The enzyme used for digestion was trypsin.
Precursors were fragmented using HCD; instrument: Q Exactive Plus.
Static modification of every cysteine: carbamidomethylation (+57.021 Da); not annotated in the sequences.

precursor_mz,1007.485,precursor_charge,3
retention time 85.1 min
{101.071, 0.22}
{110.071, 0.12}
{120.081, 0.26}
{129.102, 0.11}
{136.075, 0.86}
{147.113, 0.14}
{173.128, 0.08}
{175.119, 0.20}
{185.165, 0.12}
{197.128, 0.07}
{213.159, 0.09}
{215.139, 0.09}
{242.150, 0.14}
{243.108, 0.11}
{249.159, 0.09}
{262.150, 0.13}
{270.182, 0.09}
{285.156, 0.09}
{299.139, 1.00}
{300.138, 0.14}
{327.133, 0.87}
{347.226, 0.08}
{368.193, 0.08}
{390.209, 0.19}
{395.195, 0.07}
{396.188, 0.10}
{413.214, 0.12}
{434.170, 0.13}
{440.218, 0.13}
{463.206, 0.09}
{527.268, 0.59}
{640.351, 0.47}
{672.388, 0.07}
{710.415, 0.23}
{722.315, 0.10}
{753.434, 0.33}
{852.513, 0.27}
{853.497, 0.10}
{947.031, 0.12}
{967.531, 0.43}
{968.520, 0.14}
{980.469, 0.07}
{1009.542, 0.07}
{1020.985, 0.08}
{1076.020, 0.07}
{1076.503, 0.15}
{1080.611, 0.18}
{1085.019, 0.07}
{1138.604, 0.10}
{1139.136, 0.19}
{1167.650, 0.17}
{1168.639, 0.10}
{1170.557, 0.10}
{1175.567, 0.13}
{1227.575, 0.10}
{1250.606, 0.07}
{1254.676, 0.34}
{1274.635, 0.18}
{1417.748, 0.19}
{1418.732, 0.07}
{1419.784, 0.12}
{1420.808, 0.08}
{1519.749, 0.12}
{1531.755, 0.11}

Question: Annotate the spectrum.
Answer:
| m/z | ion |
|---|---|
| 175.119 | y_1 |
| 262.150 | y_2 |
| 390.209 | y_3 |
| 527.268 | y_4 |
| 640.351 | y_5 |
| 753.434 | y_6 |
| 852.513 | y_7 |
| 967.531 | y_8 |
| 1080.611 | y_9 |
| 1167.650 | y_10 |
| 1254.676 | y_11 |
| 1417.748 | y_12 |
| 1020.985 | y_17²⁺ |
| 1085.019 | y_18²⁺ |
| 327.133 | b_2 |
| 440.218 | b_3 |
| 980.469 | b_8 |
| 1076.020 | y_18-H2O²⁺ |
| 1076.503 | y_18-NH3²⁺ |
| 722.315 | b_6-NH3 |
| 299.139 | a_2 |
| 185.165 | int. VL-CO |
| 213.159 | int. VL |
| 242.150 | int. IQ |
| 243.108 | int. QN |
| 285.156 | int. NGI |
| 413.214 | int. IQNG |
| 101.071 | imm. Q |
| 110.071 | imm. H |
| 120.081 | imm. F |
| 136.075 | imm. Y |

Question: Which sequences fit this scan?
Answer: YYIQNGIQSFM(+15.99)QNYSSIDVLLHQSR
Reliability: high
Lower-ranked matches: none in contention

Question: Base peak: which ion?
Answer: The signal at m/z 299.139 corresponds to a_2, namely the first 2 residues (YY), charge 1+, minus CO.

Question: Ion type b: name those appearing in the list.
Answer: b2, b3 and b8.

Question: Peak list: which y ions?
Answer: y1, y2, y3, y4, y5, y6, y7, y8, y9, y10, y11, y12, y17 and y18.